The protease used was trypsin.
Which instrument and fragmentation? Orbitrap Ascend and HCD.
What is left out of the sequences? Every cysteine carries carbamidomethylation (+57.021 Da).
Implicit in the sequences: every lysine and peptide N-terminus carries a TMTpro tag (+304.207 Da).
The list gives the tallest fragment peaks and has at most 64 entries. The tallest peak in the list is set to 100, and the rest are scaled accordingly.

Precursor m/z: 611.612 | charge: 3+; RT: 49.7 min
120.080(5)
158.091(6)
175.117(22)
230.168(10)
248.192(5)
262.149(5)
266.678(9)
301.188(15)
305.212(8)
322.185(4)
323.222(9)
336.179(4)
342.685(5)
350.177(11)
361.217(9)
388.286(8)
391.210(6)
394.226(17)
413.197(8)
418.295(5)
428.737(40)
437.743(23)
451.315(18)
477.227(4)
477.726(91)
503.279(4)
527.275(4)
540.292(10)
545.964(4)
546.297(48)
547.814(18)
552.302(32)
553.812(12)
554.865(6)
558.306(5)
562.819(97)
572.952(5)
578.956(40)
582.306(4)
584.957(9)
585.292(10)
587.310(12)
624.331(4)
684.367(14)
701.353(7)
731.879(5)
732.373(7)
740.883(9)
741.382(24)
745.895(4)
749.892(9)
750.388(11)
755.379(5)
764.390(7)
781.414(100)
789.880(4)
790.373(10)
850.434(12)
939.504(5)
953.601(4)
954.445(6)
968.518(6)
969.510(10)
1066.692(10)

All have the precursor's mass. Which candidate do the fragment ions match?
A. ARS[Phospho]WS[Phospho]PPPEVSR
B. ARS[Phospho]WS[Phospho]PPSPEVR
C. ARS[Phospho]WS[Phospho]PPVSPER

Candidate A, ARS[Phospho]WS[Phospho]PPPEVSR. For the b and y ions, the match counts are 10 for A, 8 for B and 8 for C.

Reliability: confident, 99%
Annotated peaks: 158.091 is y1-NH3 | 175.117 is y1 | 262.149 is y2 | 266.678 is b2(2+) | 301.188 is b3-H3PO4(2+) | 305.212 is intact tag | 342.685 is y6(2+) | 350.177 is b3(2+) | 361.217 is y3 | 391.210 is y7(2+) | 394.226 is b4-H3PO4(2+) | 413.197 is int PEVS | 477.726 is b5-H3PO4(2+) | 578.956 is precursor-H3PO4(3+) | 587.310 is y5 | 684.367 is y6 | 764.390 is y7-NH3 | 781.414 is y7 | 850.434 is y8-H3PO4 | 954.445 is b5-H3PO4